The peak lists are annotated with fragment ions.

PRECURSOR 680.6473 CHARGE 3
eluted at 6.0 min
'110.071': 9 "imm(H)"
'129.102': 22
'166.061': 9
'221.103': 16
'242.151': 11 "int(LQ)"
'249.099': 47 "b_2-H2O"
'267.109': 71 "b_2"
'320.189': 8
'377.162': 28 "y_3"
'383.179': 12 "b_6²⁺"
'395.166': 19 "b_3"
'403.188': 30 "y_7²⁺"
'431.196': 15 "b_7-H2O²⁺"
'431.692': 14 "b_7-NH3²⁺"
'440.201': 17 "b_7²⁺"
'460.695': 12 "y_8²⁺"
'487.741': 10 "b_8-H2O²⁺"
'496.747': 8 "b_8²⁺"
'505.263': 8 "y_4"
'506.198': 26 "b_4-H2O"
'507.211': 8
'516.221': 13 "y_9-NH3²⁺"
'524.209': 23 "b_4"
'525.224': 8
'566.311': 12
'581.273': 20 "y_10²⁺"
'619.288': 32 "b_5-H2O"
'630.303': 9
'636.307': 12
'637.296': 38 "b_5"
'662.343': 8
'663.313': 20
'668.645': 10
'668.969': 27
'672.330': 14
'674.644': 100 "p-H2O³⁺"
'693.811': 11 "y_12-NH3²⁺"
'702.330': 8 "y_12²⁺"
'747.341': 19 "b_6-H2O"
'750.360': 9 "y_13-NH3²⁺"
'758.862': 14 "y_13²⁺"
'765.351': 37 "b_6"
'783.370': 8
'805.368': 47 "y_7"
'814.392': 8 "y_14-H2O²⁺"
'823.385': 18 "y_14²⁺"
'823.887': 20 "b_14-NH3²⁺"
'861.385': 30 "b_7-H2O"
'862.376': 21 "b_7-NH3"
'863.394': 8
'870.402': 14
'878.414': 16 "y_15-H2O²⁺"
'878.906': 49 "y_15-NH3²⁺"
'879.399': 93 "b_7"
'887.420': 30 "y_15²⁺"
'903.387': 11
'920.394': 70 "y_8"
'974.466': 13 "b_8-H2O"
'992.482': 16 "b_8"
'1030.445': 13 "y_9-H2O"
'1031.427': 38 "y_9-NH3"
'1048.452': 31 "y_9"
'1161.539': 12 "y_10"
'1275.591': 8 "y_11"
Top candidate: EHQELQNLQDGENKKDD
Reliability: 0.99
Lower-ranked matches: none close
Elemental formula: C82H130N26O35
Monoisotopic mass: 2038.9192 Da
Mass error: +0.4 ppm
Cleavages seen: 11 of 16
Measured neutral mass: 2038.920 Da

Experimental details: This sample is of Scophthalmus maximus origin. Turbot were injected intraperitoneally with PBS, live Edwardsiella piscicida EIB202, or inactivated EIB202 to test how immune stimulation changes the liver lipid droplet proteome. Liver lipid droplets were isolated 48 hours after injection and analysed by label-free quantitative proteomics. Conditions of this sample: material: liver lipid droplets; time: 48 hours post-injection; treatment: PBS injection (control). The digesting enzyme was trypsin. Peptides were fragmented with HCD and the spectra were recorded on Q Exactive HF.